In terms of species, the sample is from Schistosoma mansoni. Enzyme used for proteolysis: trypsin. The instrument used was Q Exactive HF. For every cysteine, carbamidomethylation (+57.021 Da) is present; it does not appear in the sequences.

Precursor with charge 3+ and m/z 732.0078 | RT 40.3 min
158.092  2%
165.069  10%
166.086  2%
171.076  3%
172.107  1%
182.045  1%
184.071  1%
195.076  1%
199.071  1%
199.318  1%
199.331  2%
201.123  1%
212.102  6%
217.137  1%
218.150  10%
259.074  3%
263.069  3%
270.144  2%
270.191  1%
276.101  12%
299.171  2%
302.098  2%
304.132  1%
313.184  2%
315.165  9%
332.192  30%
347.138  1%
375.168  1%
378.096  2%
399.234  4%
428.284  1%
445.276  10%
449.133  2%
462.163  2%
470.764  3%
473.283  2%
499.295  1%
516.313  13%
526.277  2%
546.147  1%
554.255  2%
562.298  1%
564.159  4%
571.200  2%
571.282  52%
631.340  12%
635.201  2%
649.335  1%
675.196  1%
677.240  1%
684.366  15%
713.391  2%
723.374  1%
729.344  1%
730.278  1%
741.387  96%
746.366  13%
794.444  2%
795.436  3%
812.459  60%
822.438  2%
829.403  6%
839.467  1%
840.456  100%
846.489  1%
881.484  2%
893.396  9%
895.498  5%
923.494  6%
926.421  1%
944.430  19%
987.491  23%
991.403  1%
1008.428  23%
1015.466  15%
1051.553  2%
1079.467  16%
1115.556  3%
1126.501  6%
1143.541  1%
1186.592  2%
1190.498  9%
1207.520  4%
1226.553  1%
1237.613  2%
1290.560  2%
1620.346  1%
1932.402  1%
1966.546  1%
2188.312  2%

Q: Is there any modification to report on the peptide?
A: Yes, namely oxidation on M9 and oxidation on M13.

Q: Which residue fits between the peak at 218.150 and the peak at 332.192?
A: The separation is 114.042, consistent with asparagine (N) at residue mass 114.043.

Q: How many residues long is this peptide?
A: It has 20 residues.

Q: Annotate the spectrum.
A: 840.456 [b8] | 741.387 [b7] | 812.459 [a8] | 571.282 [b5] | 332.192 [y3] | 1008.428 [y9] | 987.491 [b9] | 944.430 [y9-CH4SO] | 1079.467 [y10] | 684.366 [b6] | 1015.466 [y10-CH4SO] | 516.313 [y5] | 746.366 [y7] | 276.101 [internal-M[Oxidation]Q] | 631.340 [y6] | 445.276 [y4] | 218.150 [y2] | 893.396 [y8] | 1190.498 [y11-NH3] | 315.165 [y3-NH3] | 829.403 [y8-CH4SO] | 923.494 [b9-CH4SO] | 399.234 [b3] | 1207.520 [y11] | 263.069 [internal-DM[Oxidation]] | 1115.556 [b10] | 822.438 [b8-H2O] | 713.391 [a7] | 1290.560 [y12-CH4SO] | 1051.553 [b10-CH4SO] | 1237.613 [b12-CH4SO] | 554.255 [b5-NH3] | 299.171 [internal-AIN] | 1186.592 [b11] | 449.133 [internal-ADM[Oxidation]D] | 302.098 [internal-EGD] | 462.163 [internal-M[Oxidation]QAD] | 378.096 [internal-DM[Oxidation]D] | 201.123 [y2-NH3] | 347.138 [internal-M[Oxidation]QA] | 304.132 [internal-GVM[Oxidation]] | 723.374 [b7-H2O] | 270.191 [b2] | 375.168 [internal-VM[Oxidation]Q] | 991.403 [y9-NH3] | 729.344 [y7-NH3]

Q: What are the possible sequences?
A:
  RLEGDIGVM[Oxidation]QADM[Oxidation]DDAINAK	confident

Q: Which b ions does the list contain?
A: b2, b3, b5, b6, b7, b8, b9, b10 and b11.

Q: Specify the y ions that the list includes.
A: y2, y3, y4, y5, y6, y7, y8, y9, y10 and y11.

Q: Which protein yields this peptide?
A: Paramyosin (P06198), residues 646 to 665; the same sequence is also encoded elsewhere (other genes: 1).